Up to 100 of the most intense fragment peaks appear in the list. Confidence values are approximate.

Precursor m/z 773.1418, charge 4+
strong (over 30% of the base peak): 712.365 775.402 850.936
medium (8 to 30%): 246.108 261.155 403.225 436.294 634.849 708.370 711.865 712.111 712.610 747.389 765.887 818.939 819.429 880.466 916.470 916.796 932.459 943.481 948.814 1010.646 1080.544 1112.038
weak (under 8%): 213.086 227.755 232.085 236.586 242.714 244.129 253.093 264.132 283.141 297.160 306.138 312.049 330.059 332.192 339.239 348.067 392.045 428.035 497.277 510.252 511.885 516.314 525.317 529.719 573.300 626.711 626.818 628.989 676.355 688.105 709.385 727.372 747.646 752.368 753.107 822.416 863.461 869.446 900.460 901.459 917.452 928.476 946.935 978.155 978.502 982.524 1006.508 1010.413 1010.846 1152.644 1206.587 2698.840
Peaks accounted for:
y15^2: 850.94
y24^4 2nd isotope: 712.37
y24^4: 711.87
y24^4 3rd isotope: 712.61
y24^4 isotope: 712.11
y15-CH4SO^2: 818.94
y19^2: 1112.04
y13^2: 765.89
y11^2: 634.85
y12^2: 708.37
y24^3: 948.81
y2: 261.16
y16^2: 932.46
y23^3: 916.47
b3: 246.11
y4: 403.23
internal PIKW: 525.32
y5: 516.31
y3: 332.19
y14^2: 822.42
y16-CH4SO^2: 900.46
internal PIK: 339.24
y2-NH3: 244.13
Best hit: SASPPIKWPDFYGIDM[Oxidation]PEREQLLAANK (99%)
Calculated mass: 3088.5328 Da; Error: +1.7 ppm; Matched intensity: 44%; Bonds covered: 13 of 26; Organism: Caulobacter vibrioides; Measured neutral mass: 3088.538 Da

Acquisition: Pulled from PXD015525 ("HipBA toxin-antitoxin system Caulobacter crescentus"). The sample derives from Caulobacter vibrioides NA1000. Digest: trypsin. Acquired on Q Exactive with HCD.